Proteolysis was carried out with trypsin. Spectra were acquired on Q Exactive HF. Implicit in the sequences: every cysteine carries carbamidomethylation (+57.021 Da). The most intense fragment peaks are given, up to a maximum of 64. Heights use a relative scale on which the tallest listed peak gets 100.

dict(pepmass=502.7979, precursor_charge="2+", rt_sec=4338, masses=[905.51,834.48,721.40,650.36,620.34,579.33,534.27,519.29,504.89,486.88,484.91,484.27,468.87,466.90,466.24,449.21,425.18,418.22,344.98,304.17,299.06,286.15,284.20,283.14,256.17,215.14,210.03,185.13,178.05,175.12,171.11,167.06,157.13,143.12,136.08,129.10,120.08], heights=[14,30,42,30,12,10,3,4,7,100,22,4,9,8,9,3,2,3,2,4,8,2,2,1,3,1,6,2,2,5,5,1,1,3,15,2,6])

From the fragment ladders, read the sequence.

A precursor at m/z 502.7979 with charge 2+ means a neutral mass of 1003.581 Da.

Stepping through the y ions from the C-terminus, beginning from water plus a proton (19.018):
y1 175.12: +156.10 = R
y3 466.24: +291.12 = a gap that fits Q + Y (order open)
y4 579.33: +113.09 = L/I
y5 650.36: +71.03 = A
y6 721.40: +71.04 = A
y7 834.48: +113.08 = L/I
y8 905.51: +71.03 = A
MH+ exceeds the last y ion by 99.08, corresponding to V

b series, read from the N-terminus, starting from a proton (1.007):
b2 171.11: +170.10 = a gap that fits A + V, or G + L/I (order open)
b3 284.20: +113.09 = L/I

Putting the steps together: VALAAL<291.12>R. This is not a full sequence. Read L as L or I.

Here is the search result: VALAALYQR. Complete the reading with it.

291.12 = YQ (calculated 291.122)
Calculated mass 1003.581 Da; observed 1003.581 Da.

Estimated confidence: 99%
Matched peaks: y6+ at 721.40, y7+ at 834.48, y5+ at 650.36, Imm-Y at 136.08, y8+ at 905.51, y4+ at 579.33, y3+ at 466.24, y1+ at 175.12, b2+ at 171.11, y3-NH3+ at 449.21, a2+ at 143.12, internal-ALA at 256.17, internal-AL at 185.13, y2-NH3+ at 286.15, b3+ at 284.20, internal-AL-CO at 157.13